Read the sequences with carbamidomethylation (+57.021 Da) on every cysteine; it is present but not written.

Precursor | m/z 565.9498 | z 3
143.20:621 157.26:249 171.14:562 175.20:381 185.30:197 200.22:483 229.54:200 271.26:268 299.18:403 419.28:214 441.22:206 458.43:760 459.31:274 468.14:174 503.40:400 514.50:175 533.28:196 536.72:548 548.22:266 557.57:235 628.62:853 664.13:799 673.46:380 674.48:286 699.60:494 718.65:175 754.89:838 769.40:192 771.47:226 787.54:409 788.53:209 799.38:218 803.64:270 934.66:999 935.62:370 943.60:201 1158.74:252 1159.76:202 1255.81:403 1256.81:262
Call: VAQAAPSHFNSQPWR
Assignment confidence: 0.99
Modifications: none | Matched intensity: 72% | Backbone bonds with an ion: 12 of 14 | From protein: Nitroreductase domain-containing protein (DR_1271, Q9RUW0) | Protein positions: 33-47
Assigned peaks: 934.66 -> y7+, 628.62 -> y10++, 664.13 -> y11++, 458.43 -> y3+, 143.20 -> a2+, 171.14 -> b2+, 536.72 -> y8++, 699.60 -> y12++, 787.54 -> y6+, 299.18 -> b3+, 1255.81 -> y10+, 175.20 -> y1+, 673.46 -> y5+, 935.62 -> y7+ M+1, 459.31 -> y3+ M+1, 271.26 -> a3+, 1256.81 -> y10+ M+1, 1158.74 -> y9+, 157.26 -> y1-H2O+, 799.38 -> y14++, 788.53 -> y6+ M+1, 441.22 -> b5+ or y3-NH3+, 1159.76 -> y9+ M+1, 533.28 -> y14+++, 769.40 -> y6-H2O+, 468.14 -> y7++

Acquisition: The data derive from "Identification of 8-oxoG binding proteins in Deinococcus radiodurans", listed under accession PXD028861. In terms of species, the sample is from Deinococcus radiodurans R1 = ATCC 13939 = DSM 20539. Sample details: strain: R1 (ATCC 13939); material: whole-cell lysate; genotype: wild type; treatment: 8-oxoG-modified RNA bait; medium: TGY; time: harvested at OD600 0.8; extract: RNA affinity pull-down eluate. Digestion enzyme: trypsin. Precursor fragmentation: HCD. The fragment scans are low resolution (about ±0.5 m/z).